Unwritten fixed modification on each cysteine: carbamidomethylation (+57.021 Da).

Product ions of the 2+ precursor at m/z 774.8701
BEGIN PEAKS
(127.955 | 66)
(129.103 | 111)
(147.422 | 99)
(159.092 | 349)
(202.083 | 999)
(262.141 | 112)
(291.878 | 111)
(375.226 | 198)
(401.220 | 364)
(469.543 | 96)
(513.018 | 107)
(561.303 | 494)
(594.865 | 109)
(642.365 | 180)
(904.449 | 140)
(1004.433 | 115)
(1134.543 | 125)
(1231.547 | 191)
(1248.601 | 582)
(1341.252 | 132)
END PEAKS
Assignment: SNVNTEFDFGYKK (90%)
Theoretical neutral mass: 1547.7256 Da | Cleavages seen: 5 of 12 | Observed mass: 1547.726 Da | Order not shown by the fragments: S1-N2, T5-E6, F7-D8, F9-K13
Peak identities: 202.083 = b2 | 1248.601 = y10 | 1231.547 = y10-NH3 | 642.365 = y5 | 904.449 = y7 | 1134.543 = y9 | 129.103 = y1-H2O

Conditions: The study covers Spodoptera frugiperda and Trichoplusia ni. Recorded for this sample: strain: High Five; material: cells; extract: tryptic peptides, high pH reversed-phase prefractionated; method: MaxQuant Andromeda peak list, HCD FTMS. Protease for the digest: trypsin. These are deconvoluted peaks, so an ion of higher charge, the precursor included, can appear at its 1+ m/z.